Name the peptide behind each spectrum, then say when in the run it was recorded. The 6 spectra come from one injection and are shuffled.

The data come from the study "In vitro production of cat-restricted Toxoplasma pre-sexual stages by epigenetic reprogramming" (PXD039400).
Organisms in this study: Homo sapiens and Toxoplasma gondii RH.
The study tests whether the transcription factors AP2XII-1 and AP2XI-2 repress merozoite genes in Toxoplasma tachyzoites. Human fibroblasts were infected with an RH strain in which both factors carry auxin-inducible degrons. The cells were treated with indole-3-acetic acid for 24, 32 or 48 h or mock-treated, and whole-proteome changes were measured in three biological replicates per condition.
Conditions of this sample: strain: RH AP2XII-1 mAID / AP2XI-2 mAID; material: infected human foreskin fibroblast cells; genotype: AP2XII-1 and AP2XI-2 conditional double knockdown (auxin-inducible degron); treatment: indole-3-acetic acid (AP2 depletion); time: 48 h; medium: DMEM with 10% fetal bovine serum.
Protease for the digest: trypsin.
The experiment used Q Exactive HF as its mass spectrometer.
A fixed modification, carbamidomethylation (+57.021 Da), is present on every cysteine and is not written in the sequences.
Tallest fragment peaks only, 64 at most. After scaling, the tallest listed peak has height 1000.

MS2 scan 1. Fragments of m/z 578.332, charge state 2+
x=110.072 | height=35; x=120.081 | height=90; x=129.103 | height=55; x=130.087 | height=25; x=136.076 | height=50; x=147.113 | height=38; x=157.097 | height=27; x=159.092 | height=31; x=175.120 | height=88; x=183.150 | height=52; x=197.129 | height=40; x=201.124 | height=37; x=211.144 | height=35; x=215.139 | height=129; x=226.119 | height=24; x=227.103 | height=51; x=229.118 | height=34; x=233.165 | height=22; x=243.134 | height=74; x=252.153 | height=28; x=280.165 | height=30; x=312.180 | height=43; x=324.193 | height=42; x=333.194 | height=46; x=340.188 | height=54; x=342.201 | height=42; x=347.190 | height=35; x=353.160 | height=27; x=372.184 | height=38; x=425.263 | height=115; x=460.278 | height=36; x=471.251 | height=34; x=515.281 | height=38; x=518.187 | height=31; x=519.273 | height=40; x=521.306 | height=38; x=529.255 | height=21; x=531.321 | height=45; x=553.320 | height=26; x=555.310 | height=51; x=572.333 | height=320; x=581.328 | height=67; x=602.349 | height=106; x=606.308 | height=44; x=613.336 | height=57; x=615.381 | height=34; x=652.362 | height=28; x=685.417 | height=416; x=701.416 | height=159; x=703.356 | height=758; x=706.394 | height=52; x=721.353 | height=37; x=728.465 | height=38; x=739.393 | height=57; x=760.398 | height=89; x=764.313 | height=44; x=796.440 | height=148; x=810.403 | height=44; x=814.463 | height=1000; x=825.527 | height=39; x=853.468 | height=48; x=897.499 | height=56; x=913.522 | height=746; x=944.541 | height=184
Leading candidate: ELVELFLHR (confidence 0.99)
Annotated peaks:
x=110.072 | height=35 | annotation=imm H; x=120.081 | height=90 | annotation=imm F; x=129.103 | height=55 | annotation=unassigned; x=130.087 | height=25 | annotation=unassigned; x=136.076 | height=50 | annotation=unassigned; x=147.113 | height=38 | annotation=unassigned; x=157.097 | height=27 | annotation=unassigned; x=159.092 | height=31 | annotation=unassigned; x=175.120 | height=88 | annotation=y1; x=183.150 | height=52 | annotation=unassigned; x=197.129 | height=40 | annotation=unassigned; x=201.124 | height=37 | annotation=int. VE-28; x=211.144 | height=35 | annotation=unassigned; x=215.139 | height=129 | annotation=a2; x=226.119 | height=24 | annotation=unassigned; x=227.103 | height=51 | annotation=unassigned; x=229.118 | height=34 | annotation=int. VE; x=233.165 | height=22 | annotation=unassigned; x=243.134 | height=74 | annotation=b2; x=252.153 | height=28 | annotation=unassigned; x=280.165 | height=30 | annotation=unassigned; x=312.180 | height=43 | annotation=y2; x=324.193 | height=42 | annotation=b3-18; x=333.194 | height=46 | annotation=unassigned; x=340.188 | height=54 | annotation=unassigned; x=342.201 | height=42 | annotation=b3; x=347.190 | height=35 | annotation=unassigned; x=353.160 | height=27 | annotation=unassigned; x=372.184 | height=38 | annotation=unassigned; x=425.263 | height=115 | annotation=y3; x=460.278 | height=36 | annotation=unassigned; x=471.251 | height=34 | annotation=b4; x=515.281 | height=38 | annotation=unassigned; x=518.187 | height=31 | annotation=unassigned; x=519.273 | height=40 | annotation=unassigned; x=521.306 | height=38 | annotation=unassigned; x=529.255 | height=21 | annotation=unassigned; x=531.321 | height=45 | annotation=unassigned; x=553.320 | height=26 | annotation=unassigned; x=555.310 | height=51 | annotation=y4-17; x=572.333 | height=320 | annotation=y4; x=581.328 | height=67 | annotation=unassigned; x=602.349 | height=106 | annotation=unassigned; x=606.308 | height=44 | annotation=unassigned; x=613.336 | height=57 | annotation=unassigned; x=615.381 | height=34 | annotation=unassigned; x=652.362 | height=28 | annotation=unassigned; x=685.417 | height=416 | annotation=y5; x=701.416 | height=159 | annotation=unassigned; x=703.356 | height=758 | annotation=unassigned; x=706.394 | height=52 | annotation=unassigned; x=721.353 | height=37 | annotation=unassigned; x=728.465 | height=38 | annotation=unassigned; x=739.393 | height=57 | annotation=unassigned; x=760.398 | height=89 | annotation=unassigned; x=764.313 | height=44 | annotation=unassigned; x=796.440 | height=148 | annotation=y6-18; x=810.403 | height=44 | annotation=unassigned; x=814.463 | height=1000 | annotation=y6; x=825.527 | height=39 | annotation=unassigned; x=853.468 | height=48 | annotation=unassigned; x=897.499 | height=56 | annotation=unassigned; x=913.522 | height=746 | annotation=y7; x=944.541 | height=184 | annotation=unassigned
Retention time: 161.1 min

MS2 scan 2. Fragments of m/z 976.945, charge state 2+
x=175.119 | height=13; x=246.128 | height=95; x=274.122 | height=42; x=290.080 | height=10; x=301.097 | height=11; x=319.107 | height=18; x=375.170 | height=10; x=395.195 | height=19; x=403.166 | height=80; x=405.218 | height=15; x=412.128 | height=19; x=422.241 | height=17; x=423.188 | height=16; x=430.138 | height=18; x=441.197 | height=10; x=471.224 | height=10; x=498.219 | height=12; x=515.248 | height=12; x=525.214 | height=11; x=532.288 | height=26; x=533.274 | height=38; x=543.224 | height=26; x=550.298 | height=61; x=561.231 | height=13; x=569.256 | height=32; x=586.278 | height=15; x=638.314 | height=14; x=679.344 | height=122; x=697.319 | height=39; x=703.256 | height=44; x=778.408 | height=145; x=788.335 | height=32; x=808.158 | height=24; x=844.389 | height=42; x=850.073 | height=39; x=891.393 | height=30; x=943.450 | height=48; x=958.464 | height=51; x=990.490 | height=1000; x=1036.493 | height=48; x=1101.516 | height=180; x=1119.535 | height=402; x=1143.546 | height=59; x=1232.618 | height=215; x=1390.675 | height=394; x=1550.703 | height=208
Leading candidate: CLECGTIEPDVEQQFK (confidence 0.99)
Annotated peaks:
x=175.119 | height=13 | annotation=unassigned; x=246.128 | height=95 | annotation=a2; x=274.122 | height=42 | annotation=b2; x=290.080 | height=10 | annotation=int. EC; x=301.097 | height=11 | annotation=int. CGT-18; x=319.107 | height=18 | annotation=int. CGT; x=375.170 | height=10 | annotation=a3; x=395.195 | height=19 | annotation=unassigned; x=403.166 | height=80 | annotation=b3; x=405.218 | height=15 | annotation=y3-17; x=412.128 | height=19 | annotation=unassigned; x=422.241 | height=17 | annotation=y3; x=423.188 | height=16 | annotation=unassigned; x=430.138 | height=18 | annotation=unassigned; x=441.197 | height=10 | annotation=int. EPDV; x=471.224 | height=10 | annotation=unassigned; x=498.219 | height=12 | annotation=unassigned; x=515.248 | height=12 | annotation=unassigned; x=525.214 | height=11 | annotation=unassigned; x=532.288 | height=26 | annotation=y4-18; x=533.274 | height=38 | annotation=y4-17; x=543.224 | height=26 | annotation=unassigned; x=550.298 | height=61 | annotation=y4; x=561.231 | height=13 | annotation=unassigned; x=569.256 | height=32 | annotation=int. PDVEQ; x=586.278 | height=15 | annotation=unassigned; x=638.314 | height=14 | annotation=unassigned; x=679.344 | height=122 | annotation=y5; x=697.319 | height=39 | annotation=int. PDVEQQ; x=703.256 | height=44 | annotation=b6-18; x=778.408 | height=145 | annotation=y6; x=788.335 | height=32 | annotation=unassigned; x=808.158 | height=24 | annotation=unassigned; x=844.389 | height=42 | annotation=unassigned; x=850.073 | height=39 | annotation=unassigned; x=891.393 | height=30 | annotation=unassigned; x=943.450 | height=48 | annotation=unassigned; x=958.464 | height=51 | annotation=unassigned; x=990.490 | height=1000 | annotation=y8; x=1036.493 | height=48 | annotation=unassigned; x=1101.516 | height=180 | annotation=y9-18; x=1119.535 | height=402 | annotation=y9; x=1143.546 | height=59 | annotation=unassigned; x=1232.618 | height=215 | annotation=y10; x=1390.675 | height=394 | annotation=y12; x=1550.703 | height=208 | annotation=y13
Retention time: 102.5 min

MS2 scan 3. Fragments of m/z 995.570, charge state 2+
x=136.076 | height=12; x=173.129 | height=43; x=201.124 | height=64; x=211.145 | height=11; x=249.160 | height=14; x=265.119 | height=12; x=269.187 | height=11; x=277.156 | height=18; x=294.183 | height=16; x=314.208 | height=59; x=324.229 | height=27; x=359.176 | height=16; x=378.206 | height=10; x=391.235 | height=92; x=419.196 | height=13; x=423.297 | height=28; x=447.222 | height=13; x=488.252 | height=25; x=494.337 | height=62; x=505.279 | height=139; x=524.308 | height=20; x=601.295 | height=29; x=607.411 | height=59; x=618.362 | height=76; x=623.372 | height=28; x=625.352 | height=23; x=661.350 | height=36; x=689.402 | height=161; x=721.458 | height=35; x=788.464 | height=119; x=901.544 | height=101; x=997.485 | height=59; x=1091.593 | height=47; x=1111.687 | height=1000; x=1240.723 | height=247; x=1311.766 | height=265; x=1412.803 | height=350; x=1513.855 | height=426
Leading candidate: SIIYTTAEPLLVAINPFK (confidence 0.99)
Annotated peaks:
x=136.076 | height=12 | annotation=imm Y; x=173.129 | height=43 | annotation=a2; x=201.124 | height=64 | annotation=b2; x=211.145 | height=11 | annotation=int. PL; x=249.160 | height=14 | annotation=unassigned; x=265.119 | height=12 | annotation=int. YT; x=269.187 | height=11 | annotation=unassigned; x=277.156 | height=18 | annotation=y2-17; x=294.183 | height=16 | annotation=y2; x=314.208 | height=59 | annotation=b3; x=324.229 | height=27 | annotation=int. PLL; x=359.176 | height=16 | annotation=unassigned; x=378.206 | height=10 | annotation=unassigned; x=391.235 | height=92 | annotation=y3; x=419.196 | height=13 | annotation=unassigned; x=423.297 | height=28 | annotation=int. PLLV; x=447.222 | height=13 | annotation=unassigned; x=488.252 | height=25 | annotation=y4-17; x=494.337 | height=62 | annotation=int. PLLVA; x=505.279 | height=139 | annotation=y4; x=524.308 | height=20 | annotation=unassigned; x=601.295 | height=29 | annotation=unassigned; x=607.411 | height=59 | annotation=unassigned; x=618.362 | height=76 | annotation=y5; x=623.372 | height=28 | annotation=unassigned; x=625.352 | height=23 | annotation=unassigned; x=661.350 | height=36 | annotation=b6-18; x=689.402 | height=161 | annotation=y6; x=721.458 | height=35 | annotation=unassigned; x=788.464 | height=119 | annotation=y7; x=901.544 | height=101 | annotation=y8; x=997.485 | height=59 | annotation=unassigned; x=1091.593 | height=47 | annotation=unassigned; x=1111.687 | height=1000 | annotation=y10; x=1240.723 | height=247 | annotation=y11; x=1311.766 | height=265 | annotation=y12; x=1412.803 | height=350 | annotation=y13; x=1513.855 | height=426 | annotation=y14
Retention time: 343.3 min

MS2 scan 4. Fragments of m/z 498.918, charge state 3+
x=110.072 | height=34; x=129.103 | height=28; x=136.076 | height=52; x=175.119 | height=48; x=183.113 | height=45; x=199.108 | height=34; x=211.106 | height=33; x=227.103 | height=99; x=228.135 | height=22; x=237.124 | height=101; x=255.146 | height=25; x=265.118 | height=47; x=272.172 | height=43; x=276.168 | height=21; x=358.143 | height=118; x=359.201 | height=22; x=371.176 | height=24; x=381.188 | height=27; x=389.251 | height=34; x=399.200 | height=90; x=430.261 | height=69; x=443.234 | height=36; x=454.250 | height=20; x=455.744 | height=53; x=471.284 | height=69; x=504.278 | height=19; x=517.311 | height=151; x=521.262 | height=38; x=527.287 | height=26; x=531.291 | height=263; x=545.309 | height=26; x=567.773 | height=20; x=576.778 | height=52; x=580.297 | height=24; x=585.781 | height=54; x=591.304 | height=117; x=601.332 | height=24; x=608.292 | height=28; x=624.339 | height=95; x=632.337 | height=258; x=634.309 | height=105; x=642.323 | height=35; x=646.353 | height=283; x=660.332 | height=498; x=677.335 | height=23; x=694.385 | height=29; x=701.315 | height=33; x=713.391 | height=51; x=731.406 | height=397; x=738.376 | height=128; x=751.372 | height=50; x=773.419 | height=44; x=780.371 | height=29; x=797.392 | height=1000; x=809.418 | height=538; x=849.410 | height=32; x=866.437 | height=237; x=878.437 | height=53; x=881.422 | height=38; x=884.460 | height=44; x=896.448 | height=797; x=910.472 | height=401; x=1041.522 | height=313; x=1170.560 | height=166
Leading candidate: LNPEMIHETSAPR (confidence 0.99)
Annotated peaks:
x=110.072 | height=34 | annotation=imm H; x=129.103 | height=28 | annotation=unassigned; x=136.076 | height=52 | annotation=unassigned; x=175.119 | height=48 | annotation=y1; x=183.113 | height=45 | annotation=unassigned; x=199.108 | height=34 | annotation=int. PE-28; x=211.106 | height=33 | annotation=b2-17; x=227.103 | height=99 | annotation=int. PE; x=228.135 | height=22 | annotation=b2; x=237.124 | height=101 | annotation=unassigned; x=255.146 | height=25 | annotation=y2-17; x=265.118 | height=47 | annotation=unassigned; x=272.172 | height=43 | annotation=y2; x=276.168 | height=21 | annotation=unassigned; x=358.143 | height=118 | annotation=int. PEM; x=359.201 | height=22 | annotation=unassigned; x=371.176 | height=24 | annotation=unassigned; x=381.188 | height=27 | annotation=unassigned; x=389.251 | height=34 | annotation=unassigned; x=399.200 | height=90 | annotation=y7^2; x=430.261 | height=69 | annotation=unassigned; x=443.234 | height=36 | annotation=unassigned; x=454.250 | height=20 | annotation=unassigned; x=455.744 | height=53 | annotation=y8^2; x=471.284 | height=69 | annotation=unassigned; x=504.278 | height=19 | annotation=unassigned; x=517.311 | height=151 | annotation=unassigned; x=521.262 | height=38 | annotation=y9^2; x=527.287 | height=26 | annotation=unassigned; x=531.291 | height=263 | annotation=y5; x=545.309 | height=26 | annotation=unassigned; x=567.773 | height=20 | annotation=b10-18^2; x=576.778 | height=52 | annotation=b10^2; x=580.297 | height=24 | annotation=unassigned; x=585.781 | height=54 | annotation=y10^2; x=591.304 | height=117 | annotation=unassigned; x=601.332 | height=24 | annotation=unassigned; x=608.292 | height=28 | annotation=unassigned; x=624.339 | height=95 | annotation=unassigned; x=632.337 | height=258 | annotation=unassigned; x=634.309 | height=105 | annotation=y11^2; x=642.323 | height=35 | annotation=y6-18; x=646.353 | height=283 | annotation=unassigned; x=660.332 | height=498 | annotation=y6; x=677.335 | height=23 | annotation=unassigned; x=694.385 | height=29 | annotation=unassigned; x=701.315 | height=33 | annotation=unassigned; x=713.391 | height=51 | annotation=unassigned; x=731.406 | height=397 | annotation=unassigned; x=738.376 | height=128 | annotation=unassigned; x=751.372 | height=50 | annotation=unassigned; x=773.419 | height=44 | annotation=unassigned; x=780.371 | height=29 | annotation=y7-17; x=797.392 | height=1000 | annotation=y7; x=809.418 | height=538 | annotation=unassigned; x=849.410 | height=32 | annotation=unassigned; x=866.437 | height=237 | annotation=unassigned; x=878.437 | height=53 | annotation=unassigned; x=881.422 | height=38 | annotation=unassigned; x=884.460 | height=44 | annotation=unassigned; x=896.448 | height=797 | annotation=unassigned; x=910.472 | height=401 | annotation=y8; x=1041.522 | height=313 | annotation=y9; x=1170.560 | height=166 | annotation=y10
Retention time: 54.3 min

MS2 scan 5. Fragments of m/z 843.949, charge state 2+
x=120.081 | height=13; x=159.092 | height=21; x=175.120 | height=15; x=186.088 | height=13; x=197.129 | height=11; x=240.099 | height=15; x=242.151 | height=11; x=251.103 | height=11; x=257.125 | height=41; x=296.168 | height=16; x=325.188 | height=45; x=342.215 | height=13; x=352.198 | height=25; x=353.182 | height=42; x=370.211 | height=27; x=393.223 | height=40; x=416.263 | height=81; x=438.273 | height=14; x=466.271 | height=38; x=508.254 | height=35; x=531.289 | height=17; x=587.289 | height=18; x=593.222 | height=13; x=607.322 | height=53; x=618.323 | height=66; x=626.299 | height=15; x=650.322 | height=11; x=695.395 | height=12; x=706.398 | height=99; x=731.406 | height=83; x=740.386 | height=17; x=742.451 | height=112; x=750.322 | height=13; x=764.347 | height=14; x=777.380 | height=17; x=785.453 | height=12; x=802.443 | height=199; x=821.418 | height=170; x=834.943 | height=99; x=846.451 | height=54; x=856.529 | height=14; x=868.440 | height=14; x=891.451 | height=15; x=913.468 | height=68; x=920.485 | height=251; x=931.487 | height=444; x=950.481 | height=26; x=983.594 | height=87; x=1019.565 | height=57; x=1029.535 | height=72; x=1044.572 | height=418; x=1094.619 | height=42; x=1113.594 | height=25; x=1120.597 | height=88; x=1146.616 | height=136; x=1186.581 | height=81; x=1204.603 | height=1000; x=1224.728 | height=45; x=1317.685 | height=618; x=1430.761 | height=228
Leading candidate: QGALLCIEALSDALGR (confidence 0.99)
Annotated peaks:
x=120.081 | height=13 | annotation=unassigned; x=159.092 | height=21 | annotation=unassigned; x=175.120 | height=15 | annotation=y1; x=186.088 | height=13 | annotation=b2; x=197.129 | height=11 | annotation=unassigned; x=240.099 | height=15 | annotation=b3-17; x=242.151 | height=11 | annotation=int. GAL; x=251.103 | height=11 | annotation=unassigned; x=257.125 | height=41 | annotation=b3; x=296.168 | height=16 | annotation=unassigned; x=325.188 | height=45 | annotation=unassigned; x=342.215 | height=13 | annotation=a4; x=352.198 | height=25 | annotation=b4-18; x=353.182 | height=42 | annotation=b4-17; x=370.211 | height=27 | annotation=b4; x=393.223 | height=40 | annotation=unassigned; x=416.263 | height=81 | annotation=y4; x=438.273 | height=14 | annotation=unassigned; x=466.271 | height=38 | annotation=b5-17; x=508.254 | height=35 | annotation=unassigned; x=531.289 | height=17 | annotation=y5; x=587.289 | height=18 | annotation=unassigned; x=593.222 | height=13 | annotation=unassigned; x=607.322 | height=53 | annotation=unassigned; x=618.323 | height=66 | annotation=y6; x=626.299 | height=15 | annotation=b6-17; x=650.322 | height=11 | annotation=unassigned; x=695.395 | height=12 | annotation=unassigned; x=706.398 | height=99 | annotation=unassigned; x=731.406 | height=83 | annotation=y7; x=740.386 | height=17 | annotation=unassigned; x=742.451 | height=112 | annotation=unassigned; x=750.322 | height=13 | annotation=unassigned; x=764.347 | height=14 | annotation=unassigned; x=777.380 | height=17 | annotation=unassigned; x=785.453 | height=12 | annotation=unassigned; x=802.443 | height=199 | annotation=y8; x=821.418 | height=170 | annotation=unassigned; x=834.943 | height=99 | annotation=p-18^2; x=846.451 | height=54 | annotation=unassigned; x=856.529 | height=14 | annotation=unassigned; x=868.440 | height=14 | annotation=unassigned; x=891.451 | height=15 | annotation=unassigned; x=913.468 | height=68 | annotation=y9-18; x=920.485 | height=251 | annotation=unassigned; x=931.487 | height=444 | annotation=y9; x=950.481 | height=26 | annotation=unassigned; x=983.594 | height=87 | annotation=unassigned; x=1019.565 | height=57 | annotation=unassigned; x=1029.535 | height=72 | annotation=unassigned; x=1044.572 | height=418 | annotation=y10; x=1094.619 | height=42 | annotation=unassigned; x=1113.594 | height=25 | annotation=unassigned; x=1120.597 | height=88 | annotation=unassigned; x=1146.616 | height=136 | annotation=unassigned; x=1186.581 | height=81 | annotation=y11-18; x=1204.603 | height=1000 | annotation=y11; x=1224.728 | height=45 | annotation=unassigned; x=1317.685 | height=618 | annotation=y12; x=1430.761 | height=228 | annotation=y13
Retention time: 266.3 min

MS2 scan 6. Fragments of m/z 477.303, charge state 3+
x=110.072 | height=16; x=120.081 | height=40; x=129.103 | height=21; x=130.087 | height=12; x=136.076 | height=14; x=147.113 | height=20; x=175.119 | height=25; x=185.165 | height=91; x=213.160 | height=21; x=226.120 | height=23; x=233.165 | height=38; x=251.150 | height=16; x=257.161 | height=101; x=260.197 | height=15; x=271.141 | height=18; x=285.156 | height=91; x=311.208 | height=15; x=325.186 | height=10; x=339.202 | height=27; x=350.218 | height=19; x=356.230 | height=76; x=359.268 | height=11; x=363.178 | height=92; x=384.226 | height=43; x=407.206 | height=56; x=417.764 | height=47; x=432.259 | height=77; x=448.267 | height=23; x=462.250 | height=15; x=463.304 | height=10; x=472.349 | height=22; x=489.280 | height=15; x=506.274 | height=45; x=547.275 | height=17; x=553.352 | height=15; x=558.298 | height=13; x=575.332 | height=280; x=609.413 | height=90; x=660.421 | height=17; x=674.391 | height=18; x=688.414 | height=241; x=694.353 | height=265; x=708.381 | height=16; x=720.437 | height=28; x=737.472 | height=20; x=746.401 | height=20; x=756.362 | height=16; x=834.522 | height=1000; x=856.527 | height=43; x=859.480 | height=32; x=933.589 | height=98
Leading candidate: IVGGGLVPQHIVLK (confidence 0.99)
Annotated peaks:
x=110.072 | height=16 | annotation=imm H; x=120.081 | height=40 | annotation=unassigned; x=129.103 | height=21 | annotation=y1-18; x=130.087 | height=12 | annotation=y1-17; x=136.076 | height=14 | annotation=unassigned; x=147.113 | height=20 | annotation=y1; x=175.119 | height=25 | annotation=unassigned; x=185.165 | height=91 | annotation=a2; x=213.160 | height=21 | annotation=b2; x=226.120 | height=23 | annotation=int. PQ; x=233.165 | height=38 | annotation=unassigned; x=251.150 | height=16 | annotation=int. HI; x=257.161 | height=101 | annotation=unassigned; x=260.197 | height=15 | annotation=y2; x=271.141 | height=18 | annotation=int. VGGG; x=285.156 | height=91 | annotation=int. GGGL; x=311.208 | height=15 | annotation=unassigned; x=325.186 | height=10 | annotation=int. VPQ; x=339.202 | height=27 | annotation=unassigned; x=350.218 | height=19 | annotation=int. HIV; x=356.230 | height=76 | annotation=a5; x=359.268 | height=11 | annotation=y3; x=363.178 | height=92 | annotation=int. PQH; x=384.226 | height=43 | annotation=b5; x=407.206 | height=56 | annotation=unassigned; x=417.764 | height=47 | annotation=y7^2; x=432.259 | height=77 | annotation=unassigned; x=448.267 | height=23 | annotation=unassigned; x=462.250 | height=15 | annotation=int. VPQH; x=463.304 | height=10 | annotation=int. HIVL; x=472.349 | height=22 | annotation=y4; x=489.280 | height=15 | annotation=unassigned; x=506.274 | height=45 | annotation=unassigned; x=547.275 | height=17 | annotation=unassigned; x=553.352 | height=15 | annotation=unassigned; x=558.298 | height=13 | annotation=unassigned; x=575.332 | height=280 | annotation=int. PQHIV; x=609.413 | height=90 | annotation=y5; x=660.421 | height=17 | annotation=unassigned; x=674.391 | height=18 | annotation=unassigned; x=688.414 | height=241 | annotation=int. PQHIVL; x=694.353 | height=265 | annotation=unassigned; x=708.381 | height=16 | annotation=unassigned; x=720.437 | height=28 | annotation=y6-17; x=737.472 | height=20 | annotation=y6; x=746.401 | height=20 | annotation=unassigned; x=756.362 | height=16 | annotation=unassigned; x=834.522 | height=1000 | annotation=y7; x=856.527 | height=43 | annotation=unassigned; x=859.480 | height=32 | annotation=unassigned; x=933.589 | height=98 | annotation=y8
Retention time: 121.7 min